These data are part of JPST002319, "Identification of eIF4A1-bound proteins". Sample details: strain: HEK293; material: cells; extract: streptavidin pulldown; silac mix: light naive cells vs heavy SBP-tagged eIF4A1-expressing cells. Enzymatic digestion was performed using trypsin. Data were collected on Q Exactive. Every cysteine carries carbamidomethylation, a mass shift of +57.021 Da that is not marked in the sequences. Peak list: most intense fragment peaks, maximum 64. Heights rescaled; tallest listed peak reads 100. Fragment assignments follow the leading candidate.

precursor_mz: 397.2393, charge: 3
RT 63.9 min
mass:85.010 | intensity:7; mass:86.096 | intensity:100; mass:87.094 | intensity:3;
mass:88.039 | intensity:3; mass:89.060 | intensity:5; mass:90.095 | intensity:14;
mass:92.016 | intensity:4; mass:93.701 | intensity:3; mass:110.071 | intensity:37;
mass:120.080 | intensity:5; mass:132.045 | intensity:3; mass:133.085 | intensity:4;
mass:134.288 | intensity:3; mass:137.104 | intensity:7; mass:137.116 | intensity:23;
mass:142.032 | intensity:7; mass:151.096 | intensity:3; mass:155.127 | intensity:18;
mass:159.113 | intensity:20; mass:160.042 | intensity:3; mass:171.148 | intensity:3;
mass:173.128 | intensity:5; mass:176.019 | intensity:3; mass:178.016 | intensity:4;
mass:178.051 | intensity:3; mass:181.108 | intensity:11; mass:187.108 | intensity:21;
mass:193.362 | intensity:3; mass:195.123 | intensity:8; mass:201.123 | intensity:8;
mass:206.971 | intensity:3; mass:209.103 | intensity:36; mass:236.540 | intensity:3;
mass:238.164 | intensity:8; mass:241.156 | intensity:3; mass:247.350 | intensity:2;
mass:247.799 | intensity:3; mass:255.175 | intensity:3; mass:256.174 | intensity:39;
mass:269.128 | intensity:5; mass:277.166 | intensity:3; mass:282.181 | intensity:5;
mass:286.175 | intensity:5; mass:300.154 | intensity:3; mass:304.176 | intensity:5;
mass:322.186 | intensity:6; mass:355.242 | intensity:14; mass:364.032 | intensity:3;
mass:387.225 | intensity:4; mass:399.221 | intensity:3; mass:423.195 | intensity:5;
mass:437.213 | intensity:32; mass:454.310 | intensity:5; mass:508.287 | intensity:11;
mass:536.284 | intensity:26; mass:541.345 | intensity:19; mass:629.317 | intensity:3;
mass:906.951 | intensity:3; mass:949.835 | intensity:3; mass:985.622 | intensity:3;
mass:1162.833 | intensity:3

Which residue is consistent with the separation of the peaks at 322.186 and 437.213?
Peak-to-peak difference 115.027; matches aspartate (D), residue mass 115.027.

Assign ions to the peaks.
155.127: y(1), 256.174: y(2), 355.242: y(3), 454.310: y(4), 541.345: y(5), 209.103: b(2), 322.186: b(3), 437.213: b(4), 536.284: b(5), 137.116: y(1)-H2O, 238.164: y(2)-H2O, 304.176: b(3)-H2O, 181.108: a(2), 508.287: a(5), 159.113: internal SV-CO, 173.128: internal LS-CO, 187.108: internal SV, 201.123: internal LS, 286.175: internal SVV, 300.154: internal ALD, 387.225: internal SVVT, 399.221: internal ALDV, 86.096: immonium L/I, 88.039: immonium D, 110.071: immonium H

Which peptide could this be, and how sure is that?
HALDVLSVVTK[+8.0142]
Reliability: very high

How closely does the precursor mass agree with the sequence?
Calculated m/z: 397.2392; error: +0.3 ppm.

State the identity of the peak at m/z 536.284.
The annotation at m/z 536.284 is b(5), which stands for the first 5 residues (HALDV), charge 1+.

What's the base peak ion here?
m/z: 86.096 | Ion: immonium L/I | Description: the immonium ion of leucine or isoleucine

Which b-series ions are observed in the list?
b2, b3, b4 and b5.